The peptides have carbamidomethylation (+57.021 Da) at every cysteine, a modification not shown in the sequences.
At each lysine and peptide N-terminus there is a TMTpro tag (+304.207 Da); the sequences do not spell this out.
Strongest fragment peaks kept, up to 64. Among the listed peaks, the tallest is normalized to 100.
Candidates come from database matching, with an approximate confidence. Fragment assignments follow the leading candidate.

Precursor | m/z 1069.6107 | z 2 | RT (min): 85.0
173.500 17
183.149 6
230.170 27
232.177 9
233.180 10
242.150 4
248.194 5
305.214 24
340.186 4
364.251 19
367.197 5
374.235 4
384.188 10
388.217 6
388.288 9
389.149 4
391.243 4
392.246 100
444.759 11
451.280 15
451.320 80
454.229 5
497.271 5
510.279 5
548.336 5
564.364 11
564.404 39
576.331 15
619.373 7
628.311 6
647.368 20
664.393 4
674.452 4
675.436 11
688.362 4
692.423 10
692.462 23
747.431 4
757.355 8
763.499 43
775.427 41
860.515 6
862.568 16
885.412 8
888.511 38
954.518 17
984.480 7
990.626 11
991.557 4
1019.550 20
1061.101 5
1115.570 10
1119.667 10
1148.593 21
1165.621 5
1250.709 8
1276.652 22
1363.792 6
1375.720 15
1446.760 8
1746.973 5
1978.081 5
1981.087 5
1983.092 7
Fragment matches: 451.320 [y1] | 564.404 [y2] | 692.462 [y3] | 763.499 [y4] | 862.568 [y5] | 990.626 [y6] | 1119.667 [y7] | 1250.709 [y8] | 1363.792 [y9] | 1746.973 [y13] | 392.246 [b1] | 576.331 [b3] | 647.368 [b4] | 775.427 [b5] | 888.511 [b6] | 1019.550 [b7] | 1148.593 [b8] | 1276.652 [b9] | 1375.720 [b10] | 1446.760 [b11] | 674.452 [y3-H2O] | 675.436 [y3-NH3] | 364.251 [a1] | 548.336 [a3] | 619.373 [a4] | 747.431 [a5] | 860.515 [a6] | 991.557 [a7] | 1061.101 [p-NH3++] | 242.150 [int(QL)] | 384.188 [int(PSAQ)] | 389.149 [int(MEQ)] | 497.271 [int(PSAQL)] | 628.311 [int(PSAQLM)] | 305.214 [cleaved tag]
Candidate peptides: {"SPSAQLMEQVAQLK": "confident"}
Elemental formula: C81[13C]14H162N20[15N]4O28S | Theoretical neutral mass: 2137.2062 Da | Share of listed intensity explained: 73% | Bond coverage: 12 of 13 | Observed mass: 2137.207 Da | Stretches of unproven order: P2-S3

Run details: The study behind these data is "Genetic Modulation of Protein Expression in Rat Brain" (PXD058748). The sample originates from Rattus norvegicus. Conditions of this sample: material: whole brain. Protease for the digest: trypsin. The measurements used Orbitrap Fusion as the mass spectrometer and HCD for fragmentation.